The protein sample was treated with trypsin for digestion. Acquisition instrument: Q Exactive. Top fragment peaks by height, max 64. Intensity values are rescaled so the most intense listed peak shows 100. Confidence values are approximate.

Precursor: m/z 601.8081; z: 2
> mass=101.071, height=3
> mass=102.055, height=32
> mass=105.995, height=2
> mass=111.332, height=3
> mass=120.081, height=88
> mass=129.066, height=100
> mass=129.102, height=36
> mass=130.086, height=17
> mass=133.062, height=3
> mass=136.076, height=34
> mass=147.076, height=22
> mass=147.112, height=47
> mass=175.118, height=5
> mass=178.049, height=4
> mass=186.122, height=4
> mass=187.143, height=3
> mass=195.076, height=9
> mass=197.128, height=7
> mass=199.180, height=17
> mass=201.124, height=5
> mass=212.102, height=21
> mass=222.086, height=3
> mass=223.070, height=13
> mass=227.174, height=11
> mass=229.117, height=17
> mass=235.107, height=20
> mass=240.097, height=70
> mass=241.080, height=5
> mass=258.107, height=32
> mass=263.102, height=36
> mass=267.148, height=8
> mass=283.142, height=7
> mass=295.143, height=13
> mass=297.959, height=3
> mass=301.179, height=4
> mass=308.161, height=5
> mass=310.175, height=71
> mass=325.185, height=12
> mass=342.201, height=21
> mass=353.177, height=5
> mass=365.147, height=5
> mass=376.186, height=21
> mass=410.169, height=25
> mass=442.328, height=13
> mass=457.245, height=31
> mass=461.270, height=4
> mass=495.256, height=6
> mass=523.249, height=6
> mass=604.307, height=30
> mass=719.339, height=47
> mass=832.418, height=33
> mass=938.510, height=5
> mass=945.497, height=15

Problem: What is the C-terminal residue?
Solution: Lysine, i.e. K.

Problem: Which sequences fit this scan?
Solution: EQIIDFFYK - 99%

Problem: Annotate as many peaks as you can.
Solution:
* 101.07 = immonium Q
* 102.06 = a1
* 120.08 = immonium F
* 129.10 = y1-H2O
* 130.09 = y1-NH3
* 136.08 = immonium Y
* 147.11 = y1
* 199.18 = internal-II-CO
* 201.12 = internal-ID-CO
* 227.17 = internal-II
* 229.12 = internal-ID
* 235.11 = internal-DF-CO
* 240.10 = b2-H2O
* 241.08 = b2-NH3
* 258.11 = b2
* 263.10 = internal-DF
* 267.15 = internal-FF-CO
* 295.14 = internal-FF
* 310.18 = y2
* 342.20 = internal-IID
* 353.18 = b3-H2O
* 376.19 = internal-IDF
* 410.17 = internal-DFF
* 457.25 = y3
* 604.31 = y4
* 719.34 = y5
* 832.42 = y6
* 945.50 = y7

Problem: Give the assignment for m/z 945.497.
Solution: Identity of m/z 945.497: y7 - the last 7 residues (IIDFFYK), charge 1+.